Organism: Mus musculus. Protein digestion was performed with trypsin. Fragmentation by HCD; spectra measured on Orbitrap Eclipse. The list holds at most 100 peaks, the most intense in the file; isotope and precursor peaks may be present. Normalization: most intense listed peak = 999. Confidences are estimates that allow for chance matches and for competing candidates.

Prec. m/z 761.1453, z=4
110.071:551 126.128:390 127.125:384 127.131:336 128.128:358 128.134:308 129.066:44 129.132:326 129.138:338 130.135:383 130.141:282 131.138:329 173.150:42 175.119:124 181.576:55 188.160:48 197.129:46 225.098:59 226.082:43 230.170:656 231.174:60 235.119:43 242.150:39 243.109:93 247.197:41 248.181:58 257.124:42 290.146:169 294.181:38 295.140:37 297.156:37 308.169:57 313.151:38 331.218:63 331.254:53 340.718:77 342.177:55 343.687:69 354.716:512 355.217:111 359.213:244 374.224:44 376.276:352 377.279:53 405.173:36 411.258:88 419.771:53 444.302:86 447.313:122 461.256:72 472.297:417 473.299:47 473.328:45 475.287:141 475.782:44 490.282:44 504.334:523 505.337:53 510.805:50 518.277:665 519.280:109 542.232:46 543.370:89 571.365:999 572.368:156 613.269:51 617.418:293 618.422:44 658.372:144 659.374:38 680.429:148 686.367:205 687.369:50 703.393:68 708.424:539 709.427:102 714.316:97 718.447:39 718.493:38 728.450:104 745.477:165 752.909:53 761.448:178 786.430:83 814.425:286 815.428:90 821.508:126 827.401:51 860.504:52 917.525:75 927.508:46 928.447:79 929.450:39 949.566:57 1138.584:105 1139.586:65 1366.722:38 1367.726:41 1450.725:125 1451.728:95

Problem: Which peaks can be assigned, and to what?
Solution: y1 (175.12); y2 (290.15); y3 (405.17); y4 (542.23); y5 (613.27); y6 (714.32); y7 (827.40); y8 (928.45); y10 (1138.58); y13 (1450.73); b2 (374.22); b3 (461.26); b4 (518.28); b6 (686.37); b7 (814.43); b8 (927.51); a4 (490.28); a6 (658.37); a7 (786.43); internal-PSQ-H2O (295.14); internal-PAQ (297.16); internal-PSQ (313.15); internal-NQV (342.18); imm(H) (110.07); intact tag (230.17); tag reporter (126.13); tag reporter (127.13); tag reporter (127.13); tag reporter (128.13); tag reporter (128.13); tag reporter (129.13); tag reporter (129.14); tag reporter (130.14); tag reporter (130.14); tag reporter (131.14); intact tag iso1 (231.17); b4 iso1 (519.28); a6 iso1 (659.37); b6 iso1 (687.37); b7 iso1 (815.43); y8 iso1 (929.45); y10 iso1 (1139.59); y13 iso1 (1451.73)

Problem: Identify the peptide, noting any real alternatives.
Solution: [TMT6plex]-GSSGPAQINQVVSHPSQPLTITAHDDR
Estimated confidence: 99%
Also possible: n/a